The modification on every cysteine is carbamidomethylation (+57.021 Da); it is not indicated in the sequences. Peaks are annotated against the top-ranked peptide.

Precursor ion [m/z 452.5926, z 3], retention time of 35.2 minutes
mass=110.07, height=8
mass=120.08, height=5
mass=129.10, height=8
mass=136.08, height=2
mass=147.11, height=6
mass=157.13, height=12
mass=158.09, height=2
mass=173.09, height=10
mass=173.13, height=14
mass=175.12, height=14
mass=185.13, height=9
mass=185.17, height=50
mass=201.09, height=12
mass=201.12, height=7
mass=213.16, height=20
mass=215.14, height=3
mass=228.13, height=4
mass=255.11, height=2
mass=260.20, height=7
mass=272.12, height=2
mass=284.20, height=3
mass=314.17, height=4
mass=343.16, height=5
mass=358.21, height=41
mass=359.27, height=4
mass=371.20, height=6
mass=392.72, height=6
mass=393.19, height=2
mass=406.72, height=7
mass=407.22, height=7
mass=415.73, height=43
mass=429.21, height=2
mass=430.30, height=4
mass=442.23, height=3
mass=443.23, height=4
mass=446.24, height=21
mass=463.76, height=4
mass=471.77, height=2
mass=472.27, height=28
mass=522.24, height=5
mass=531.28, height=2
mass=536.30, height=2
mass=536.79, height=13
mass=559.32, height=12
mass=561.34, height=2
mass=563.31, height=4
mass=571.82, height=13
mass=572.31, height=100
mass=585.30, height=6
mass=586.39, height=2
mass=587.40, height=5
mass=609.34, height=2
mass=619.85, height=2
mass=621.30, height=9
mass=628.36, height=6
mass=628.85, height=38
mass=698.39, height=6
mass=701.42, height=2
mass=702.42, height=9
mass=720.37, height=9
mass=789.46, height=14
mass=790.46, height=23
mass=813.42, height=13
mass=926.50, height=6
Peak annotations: 175.12 y1, 446.24 y4, 559.32 y5, 358.21 y6^2, 415.73 y7^2, 472.27 y8^2, 536.79 y9^2, 572.31 y10^2, 628.85 y11^2, 213.16 b2, 284.20 b3, 158.09 y1-17, 429.21 y4-17, 698.39 y6-17, 813.42 y7-17, 406.72 y7-18^2, 407.22 y7-17^2, 926.50 y8-17, 463.76 y8-17^2, 563.31 y10-18^2, 619.85 y11-18^2, 185.17 a2, 157.13 internal LA-28, 173.09 internal AE-28, 185.13 internal LA, 201.09 internal AE, 272.12 internal PSS, 314.17 internal LAE
Peptide: VLAELN[+0.9840]RIPSSR
Confidence in the match: very high
Alternative assignments: n/a
Mods: deamidation on N6 | Intensity explained: 70% | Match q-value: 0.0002 | Neutral mass: 1354.756 Da | Order not shown by the fragments: P9-S11

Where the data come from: Recorded for this sample: material: SDS-PAGE gel band of immunoprecipitate; treatment: immunoprecipitation with monoclonal antibody; extract: antibody pull-down, in-gel digest. The protease here was trypsin. Fragmented using HCD.